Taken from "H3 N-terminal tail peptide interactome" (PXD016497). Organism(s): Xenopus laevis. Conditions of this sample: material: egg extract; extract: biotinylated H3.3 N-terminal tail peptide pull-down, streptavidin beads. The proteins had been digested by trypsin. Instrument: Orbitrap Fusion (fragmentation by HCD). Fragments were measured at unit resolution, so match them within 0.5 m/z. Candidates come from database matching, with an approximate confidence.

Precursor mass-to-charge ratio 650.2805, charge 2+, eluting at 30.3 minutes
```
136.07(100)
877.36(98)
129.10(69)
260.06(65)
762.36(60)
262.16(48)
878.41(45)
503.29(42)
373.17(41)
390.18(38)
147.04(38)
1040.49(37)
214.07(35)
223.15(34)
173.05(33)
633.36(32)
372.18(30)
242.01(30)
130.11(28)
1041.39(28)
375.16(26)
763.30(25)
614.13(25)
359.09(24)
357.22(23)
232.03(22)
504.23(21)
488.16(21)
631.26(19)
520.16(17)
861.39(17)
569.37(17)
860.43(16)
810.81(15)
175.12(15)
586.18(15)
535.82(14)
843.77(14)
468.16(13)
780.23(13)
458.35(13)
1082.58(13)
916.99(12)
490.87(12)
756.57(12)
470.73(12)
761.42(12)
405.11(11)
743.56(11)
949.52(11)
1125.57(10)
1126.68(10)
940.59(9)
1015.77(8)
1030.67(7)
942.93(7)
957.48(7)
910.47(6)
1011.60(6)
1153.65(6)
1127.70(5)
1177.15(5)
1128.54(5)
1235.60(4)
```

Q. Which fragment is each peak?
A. y1-H2O (129.10); Imm-Y (136.07); y1 (147.04); b2 (173.05); a3 (232.03); b3-H2O (242.01); b3 (260.06); y2 (262.16); y3-H2O (372.18); y3 (390.18); b4-H2O (405.11); y4 (503.29); b5-H2O (520.16); y5 (631.26); y6 (762.36); y6 13C (763.30); b7-NH3 (780.23); y7-NH3 (860.43); y7 (877.36); y7 13C (878.41); b8 (910.47); y8 (1040.49); y8 13C (1041.39)

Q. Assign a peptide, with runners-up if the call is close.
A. DGSYDMQIQDK (99%)

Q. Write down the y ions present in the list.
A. y1, y2, y3, y4, y5, y6, y7 and y8.

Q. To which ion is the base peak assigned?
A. The signal at m/z 136.07 is annotated Imm-Y: the immonium ion of tyrosine.

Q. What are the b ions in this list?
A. b2, b3 and b8.